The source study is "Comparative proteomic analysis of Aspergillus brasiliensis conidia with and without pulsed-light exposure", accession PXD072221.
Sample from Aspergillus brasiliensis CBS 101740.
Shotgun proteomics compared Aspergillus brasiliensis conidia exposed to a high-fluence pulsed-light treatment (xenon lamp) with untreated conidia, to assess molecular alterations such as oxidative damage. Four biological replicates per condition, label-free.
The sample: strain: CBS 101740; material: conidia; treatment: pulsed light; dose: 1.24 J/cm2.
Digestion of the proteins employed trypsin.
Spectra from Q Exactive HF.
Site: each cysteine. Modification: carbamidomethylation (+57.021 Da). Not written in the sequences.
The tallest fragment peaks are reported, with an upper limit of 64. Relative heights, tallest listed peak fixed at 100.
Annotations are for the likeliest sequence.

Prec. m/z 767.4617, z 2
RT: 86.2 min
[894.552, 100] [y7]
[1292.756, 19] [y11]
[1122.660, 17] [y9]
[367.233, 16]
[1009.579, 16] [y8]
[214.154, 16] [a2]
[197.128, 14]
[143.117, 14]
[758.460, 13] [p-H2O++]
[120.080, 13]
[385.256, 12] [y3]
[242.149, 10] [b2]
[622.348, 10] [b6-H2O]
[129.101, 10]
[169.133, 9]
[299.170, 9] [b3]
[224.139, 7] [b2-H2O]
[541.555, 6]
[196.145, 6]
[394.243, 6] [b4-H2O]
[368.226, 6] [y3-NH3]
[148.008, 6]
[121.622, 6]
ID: QLGILDPWLLPLR (confidence 99%)
Modified residues: none | Precursor error: +0.6 ppm | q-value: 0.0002 | Measured neutral mass: 1532.909 Da